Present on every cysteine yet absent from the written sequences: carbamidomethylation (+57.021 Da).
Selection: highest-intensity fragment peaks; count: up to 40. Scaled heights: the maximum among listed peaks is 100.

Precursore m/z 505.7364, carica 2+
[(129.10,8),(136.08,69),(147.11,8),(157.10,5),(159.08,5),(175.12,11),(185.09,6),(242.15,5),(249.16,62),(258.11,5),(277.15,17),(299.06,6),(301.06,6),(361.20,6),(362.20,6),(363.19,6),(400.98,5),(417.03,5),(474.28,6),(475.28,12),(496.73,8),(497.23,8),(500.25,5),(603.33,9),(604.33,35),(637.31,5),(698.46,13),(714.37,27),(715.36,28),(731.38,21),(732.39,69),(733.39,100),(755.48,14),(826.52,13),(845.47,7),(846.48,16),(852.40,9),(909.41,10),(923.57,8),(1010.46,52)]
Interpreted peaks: 147.11: y(1) +K; 363.19: y(3) +SE; 500.25: y(4) +H; 637.31: y(5) +H; 852.40: y(7) +TN; 909.41: y(8) +G; 159.08: b(2) +TG; 129.10: y(1)-H2O; 496.73: p-H2O^2; 497.23: p-NH3^2; 1010.46: p
Best hit: TGTNHHSEK (0.90)
Modifications: none
Mass error: +0.5 ppm
Bonds covered: 6 of 8
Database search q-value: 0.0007
Protein's organism: Homo sapiens
Observed mass: 1009.458 Da

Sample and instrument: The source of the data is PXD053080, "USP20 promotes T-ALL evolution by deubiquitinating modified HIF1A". The sample originates from Homo sapiens. Recorded for this sample: material: cell lysate immunoprecipitate; genotype: USP20-Flag overexpression; treatment: control IgG pull-down. Digestion protease: trypsin. For these measurements the instrument was Orbitrap Exploris 480. The peak lists were processed by MaxQuant, which moves fragments of known charge to their 1+ m/z.